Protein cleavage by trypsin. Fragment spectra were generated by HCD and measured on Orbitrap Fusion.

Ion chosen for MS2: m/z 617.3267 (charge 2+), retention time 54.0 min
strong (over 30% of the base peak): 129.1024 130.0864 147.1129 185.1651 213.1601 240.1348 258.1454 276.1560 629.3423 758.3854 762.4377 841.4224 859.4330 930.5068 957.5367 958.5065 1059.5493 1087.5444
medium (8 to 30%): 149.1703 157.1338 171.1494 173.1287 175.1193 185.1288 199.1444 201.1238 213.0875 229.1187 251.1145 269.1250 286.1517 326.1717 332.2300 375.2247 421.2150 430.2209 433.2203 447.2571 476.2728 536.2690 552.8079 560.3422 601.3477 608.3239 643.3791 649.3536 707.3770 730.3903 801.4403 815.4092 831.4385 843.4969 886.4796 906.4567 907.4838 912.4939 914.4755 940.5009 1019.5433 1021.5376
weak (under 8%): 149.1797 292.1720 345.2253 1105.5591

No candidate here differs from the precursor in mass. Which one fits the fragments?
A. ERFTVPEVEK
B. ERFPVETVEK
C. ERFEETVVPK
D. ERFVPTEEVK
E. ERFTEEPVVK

Answer: B (ERFPVETVEK). How many b and y ions match? 12 for A, 14 for B, 6 for C, 11 for D and 6 for E.

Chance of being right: 99%
What each peak is:
y1-18	129.1024
y1-17	130.0864
y1	147.1129
int. TV-28	173.1287
int. TV	201.1238
int. VE	229.1187
y2-18	258.1454
b2-17	269.1250
y2	276.1560
b2	286.1517
int. PVE	326.1717
y3	375.2247
b7-18^2	421.2150
b7^2	430.2209
b3	433.2203
y4	476.2728
y9^2	552.8079
a5	601.3477
prec-18^2	608.3239
b5	629.3423
a6	730.3903
b6	758.3854
y7	801.4403
a7	831.4385
b7-18	841.4224
b7	859.4330
a8	930.5068
b8	958.5065
a9	1059.5493
b9	1087.5444